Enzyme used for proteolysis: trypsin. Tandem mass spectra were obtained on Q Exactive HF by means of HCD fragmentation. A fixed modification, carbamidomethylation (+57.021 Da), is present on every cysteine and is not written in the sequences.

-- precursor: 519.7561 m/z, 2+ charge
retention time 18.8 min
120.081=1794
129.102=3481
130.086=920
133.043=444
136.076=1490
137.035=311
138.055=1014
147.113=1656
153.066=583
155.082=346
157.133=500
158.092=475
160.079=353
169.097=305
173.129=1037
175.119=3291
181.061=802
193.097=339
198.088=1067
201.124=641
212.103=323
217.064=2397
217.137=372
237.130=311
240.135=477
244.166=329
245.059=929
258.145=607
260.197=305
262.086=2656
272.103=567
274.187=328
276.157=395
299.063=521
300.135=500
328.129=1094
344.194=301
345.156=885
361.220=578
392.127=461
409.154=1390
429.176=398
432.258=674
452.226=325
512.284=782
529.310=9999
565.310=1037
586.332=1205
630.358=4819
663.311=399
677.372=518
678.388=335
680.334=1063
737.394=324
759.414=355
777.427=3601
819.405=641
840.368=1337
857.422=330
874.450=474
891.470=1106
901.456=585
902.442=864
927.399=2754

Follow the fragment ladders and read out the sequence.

For the precursor at m/z 519.7561 in charge state 2+, the neutral mass is 1037.498 Da.

y ions, from the C-terminus, starting at water plus a proton (19.018):
y1 175.119: +156.101 = R
y2 274.187: +99.068 = V
y3 361.220: +87.033 = S
y4 432.258: +71.038 = A
y5 529.310: +97.052 = P
y6 630.358: +101.048 = T
y7 777.427: +147.069 = F
y8 891.470: +114.043 = N
Step from the last y ion to MH+: 147.03 = M(+15.99)

We read the b series from the N-terminus, starting from a proton (1.007):
b2 262.086: +261.079 = a gap that fits C(+57.02) + T, or M(+15.99) + N (order open)
b3 409.154: +147.068 = F

The peptide that matches is M[Oxidation]NFTPASVR, with a calculated mass of 1037.496 Da.

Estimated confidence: secure, 99%
Fragment annotation: 529.310 [y5] | 630.358 [y6] | 777.427 [y7] | 175.119 [y1] | 262.086 [b2] | 120.081 [Imm-F] | 409.154 [b3] | 891.470 [y8] | 198.088 [b2-64] | 245.059 [b2-17] | 345.156 [b3-64] | 512.284 [y5-17] | 432.258 [y4] | 258.145 [int. ASV] | 361.220 [y3] | 240.135 [int. ASV-18] | 158.092 [y1-17] | 874.450 [y8-17] | 392.127 [b3-17] | 759.414 [y7-18] | 274.187 [y2] | 169.097 [int. PA] | 344.194 [y3-17]